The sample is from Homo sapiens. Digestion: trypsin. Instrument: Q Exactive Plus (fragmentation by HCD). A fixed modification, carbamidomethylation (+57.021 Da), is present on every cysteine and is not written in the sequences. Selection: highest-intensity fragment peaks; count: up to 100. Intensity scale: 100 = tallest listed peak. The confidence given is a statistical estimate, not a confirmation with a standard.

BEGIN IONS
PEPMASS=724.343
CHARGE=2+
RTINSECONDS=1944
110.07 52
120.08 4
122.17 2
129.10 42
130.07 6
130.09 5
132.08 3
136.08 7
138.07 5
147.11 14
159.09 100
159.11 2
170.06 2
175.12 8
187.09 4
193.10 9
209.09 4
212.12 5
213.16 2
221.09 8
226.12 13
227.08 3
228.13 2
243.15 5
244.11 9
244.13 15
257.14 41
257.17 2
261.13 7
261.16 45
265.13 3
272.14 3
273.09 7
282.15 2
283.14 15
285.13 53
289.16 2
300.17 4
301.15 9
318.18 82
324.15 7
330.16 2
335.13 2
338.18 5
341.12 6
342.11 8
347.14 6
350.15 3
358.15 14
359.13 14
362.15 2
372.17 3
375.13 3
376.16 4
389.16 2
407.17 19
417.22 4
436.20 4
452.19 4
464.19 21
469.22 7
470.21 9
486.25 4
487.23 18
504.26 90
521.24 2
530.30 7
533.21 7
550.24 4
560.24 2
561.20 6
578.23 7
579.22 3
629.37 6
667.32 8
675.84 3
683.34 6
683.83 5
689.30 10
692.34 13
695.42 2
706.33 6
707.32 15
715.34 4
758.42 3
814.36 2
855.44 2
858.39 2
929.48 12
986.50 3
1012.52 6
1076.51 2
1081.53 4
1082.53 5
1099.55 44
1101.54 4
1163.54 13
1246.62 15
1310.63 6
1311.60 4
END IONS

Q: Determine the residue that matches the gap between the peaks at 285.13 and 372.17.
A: Subtraction gives 87.04, which matches the residue mass of serine (S) (87.03).

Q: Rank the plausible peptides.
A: HFSM[Oxidation]GNEVLQNR
Confidence: almost certain

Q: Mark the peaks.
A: 110.07 = imm H, 120.08 = imm F, 175.12 = y1, 257.14 = a2, 272.14 = y2-NH3, 285.13 = b2, 289.16 = y2, 372.17 = b3, 417.22 = y3, 530.30 = y4, 629.37 = y5, 692.34 = prec-CH4SO^2+, 715.34 = prec-H2O^2+, 758.42 = y6, 855.44 = y7-NH3, 929.48 = y8, 1012.52 = y9-CH4SO, 1076.51 = y9, 1099.55 = y10-CH4SO, 1163.54 = y10, 1246.62 = y11-CH4SO

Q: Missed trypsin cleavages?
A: There are none.

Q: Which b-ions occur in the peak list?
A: b2 and b3.

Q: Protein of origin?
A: Vacuolar protein sorting-associated protein 16 homolog (VPS16, Q9H269), residues 118 to 129.

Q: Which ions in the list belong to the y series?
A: y1, y2, y3, y4, y5, y6, y8, y9 and y10.